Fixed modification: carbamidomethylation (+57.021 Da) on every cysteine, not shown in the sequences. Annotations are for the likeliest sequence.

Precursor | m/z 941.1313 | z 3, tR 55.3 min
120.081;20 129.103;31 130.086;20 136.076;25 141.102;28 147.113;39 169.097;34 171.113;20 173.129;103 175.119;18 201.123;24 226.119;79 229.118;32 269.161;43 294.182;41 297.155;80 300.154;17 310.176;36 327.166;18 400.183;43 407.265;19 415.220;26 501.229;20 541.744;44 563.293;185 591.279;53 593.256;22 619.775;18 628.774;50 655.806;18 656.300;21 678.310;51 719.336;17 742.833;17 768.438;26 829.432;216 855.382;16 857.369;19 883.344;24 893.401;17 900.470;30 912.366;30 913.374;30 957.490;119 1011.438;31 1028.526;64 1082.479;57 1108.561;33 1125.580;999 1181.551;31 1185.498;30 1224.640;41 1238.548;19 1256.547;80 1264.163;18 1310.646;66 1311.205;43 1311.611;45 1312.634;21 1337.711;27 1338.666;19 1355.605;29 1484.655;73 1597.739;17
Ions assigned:
| m/z | ion |
|---|---|
| 175.119 | y1 |
| 829.432 | y7 |
| 415.220 | y7²⁺ |
| 900.470 | y8 |
| 957.490 | y9 |
| 1028.526 | y10 |
| 1125.580 | y11 |
| 563.293 | y11²⁺ |
| 1224.640 | y12 |
| 400.183 | b5 |
| 501.229 | b6 |
| 893.401 | b10 |
| 1185.498 | b12 |
| 1256.547 | b13 |
| 1355.605 | b14 |
| 1484.655 | b15 |
| 1597.739 | b16 |
| 1108.561 | y11-NH3 |
| 141.102 | int(PA-CO) |
| 169.097 | int(PA) |
| 171.113 | int(AV) |
| 201.123 | int(VE-CO) |
| 226.119 | int(PGA) |
| 229.118 | int(VE) |
| 297.155 | int(PAGA) |
| 300.154 | int(EAV) |
| 327.166 | int(PTQ) |
| 120.081 | imm. F |
| 136.076 | imm. Y |
Call: SSPGATGSFTYEAVELVPAGAPTQAAWR, probability 0.99
Mods: none; Molecular formula: C126H189N33O41; Bonds covered: 14 of 27; Protein: Phosphatidylinositol-3,5-bisphosphate 3-phosphatase MTMR14 (MTMR14, Q8NCE2); Species: Homo sapiens; Observed mass: 2820.372 Da

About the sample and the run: The sample under study is from Homo sapiens. The spectra were recorded with HCD fragmentation.